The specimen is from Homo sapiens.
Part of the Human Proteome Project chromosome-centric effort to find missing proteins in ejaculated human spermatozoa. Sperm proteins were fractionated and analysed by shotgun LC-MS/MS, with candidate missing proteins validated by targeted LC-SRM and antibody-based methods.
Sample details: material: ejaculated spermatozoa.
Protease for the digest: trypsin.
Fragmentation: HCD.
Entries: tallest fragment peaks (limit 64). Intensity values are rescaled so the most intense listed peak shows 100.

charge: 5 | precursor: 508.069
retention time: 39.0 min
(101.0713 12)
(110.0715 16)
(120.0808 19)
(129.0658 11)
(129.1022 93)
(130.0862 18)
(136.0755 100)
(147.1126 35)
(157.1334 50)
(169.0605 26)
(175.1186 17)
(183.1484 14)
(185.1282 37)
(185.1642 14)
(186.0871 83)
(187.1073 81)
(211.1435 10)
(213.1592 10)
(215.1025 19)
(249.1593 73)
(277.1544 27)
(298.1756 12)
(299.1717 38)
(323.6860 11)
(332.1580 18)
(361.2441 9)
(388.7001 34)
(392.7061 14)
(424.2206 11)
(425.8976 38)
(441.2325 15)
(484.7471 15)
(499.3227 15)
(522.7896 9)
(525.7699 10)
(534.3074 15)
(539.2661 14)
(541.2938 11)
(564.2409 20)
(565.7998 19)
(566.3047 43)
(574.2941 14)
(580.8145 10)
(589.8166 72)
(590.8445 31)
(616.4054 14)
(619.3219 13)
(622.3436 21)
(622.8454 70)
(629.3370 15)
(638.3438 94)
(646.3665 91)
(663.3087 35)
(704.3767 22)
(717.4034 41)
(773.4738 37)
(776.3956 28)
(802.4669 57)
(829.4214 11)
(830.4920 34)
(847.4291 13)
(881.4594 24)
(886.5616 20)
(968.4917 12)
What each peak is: 147.1126 is y(1), 392.7061 is y(6) 2+, 881.4594 is y(7), 441.2325 is y(7) 2+, 968.4917 is y(8), 484.7471 is y(8) 2+, 541.2938 is y(9) 2+, 589.8166 is y(10) 2+, 638.3438 is y(11) 2+, 425.8976 is y(11) 3+, 185.1282 is b(2), 847.4291 is b(8), 424.2206 is b(8) 2+, 129.1022 is y(1)-H2O, 130.0862 is y(1)-NH3, 629.3370 is y(5)-H2O, 580.8145 is y(10)-H2O 2+, 829.4214 is b(8)-H2O, 157.1334 is a(2), 298.1756 is int PLS, 564.2409 is int PEEHA, 663.3087 is int PEEHAV, 110.0715 is imm H
Top candidate: IAPEEHAVLVSDPPLSPHTNREK - very likely
PTMs: none
Monoisotopic mass: 2535.3082 Da
Protein match: Actin-like protein 7A (ACTL7A, Q9Y615)
Location: 160-182
Taxon: Homo sapiens
Observed mass: 2535.309 Da
Stretches of unproven order: I1-A2, P3-V8, L9-D12, H18-E22